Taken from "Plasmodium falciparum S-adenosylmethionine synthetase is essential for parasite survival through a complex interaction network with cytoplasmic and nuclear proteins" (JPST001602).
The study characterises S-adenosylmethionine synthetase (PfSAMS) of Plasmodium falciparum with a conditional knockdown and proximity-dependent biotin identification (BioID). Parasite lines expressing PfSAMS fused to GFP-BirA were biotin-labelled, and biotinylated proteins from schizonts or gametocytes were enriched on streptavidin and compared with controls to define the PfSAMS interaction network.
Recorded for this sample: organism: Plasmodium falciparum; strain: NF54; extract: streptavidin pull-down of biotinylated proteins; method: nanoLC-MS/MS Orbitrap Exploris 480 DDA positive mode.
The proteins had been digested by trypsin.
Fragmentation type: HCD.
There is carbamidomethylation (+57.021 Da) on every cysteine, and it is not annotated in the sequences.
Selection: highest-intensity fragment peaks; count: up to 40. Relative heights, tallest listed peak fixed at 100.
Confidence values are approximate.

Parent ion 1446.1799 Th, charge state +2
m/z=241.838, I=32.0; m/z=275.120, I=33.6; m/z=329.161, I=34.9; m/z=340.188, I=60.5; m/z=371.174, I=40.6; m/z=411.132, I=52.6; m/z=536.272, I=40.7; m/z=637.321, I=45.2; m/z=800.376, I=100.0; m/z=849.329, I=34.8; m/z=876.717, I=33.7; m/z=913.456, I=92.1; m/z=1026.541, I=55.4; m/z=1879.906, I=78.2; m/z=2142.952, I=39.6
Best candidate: SYCPIEYVDSEDFLFLLYTSGSTGK
ID confidence: probable
Formula: C132H191N27O44S; Monoisotopic mass: 2890.3259 Da; Mass error: +6.7 ppm; Bonds covered: 7 of 24; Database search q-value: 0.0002; Neutral mass: 2890.345 Da; Order not fixed by the main ion series: S1-C3, P4-V8, D9-F15, S20-K25
Peak assignments:
internal PIE: 340.188
internal CPI: 371.174
b3: 411.132
y6: 536.272
y7: 637.321
y8: 800.376
y9: 913.456
y10: 1026.541
y17: 1879.906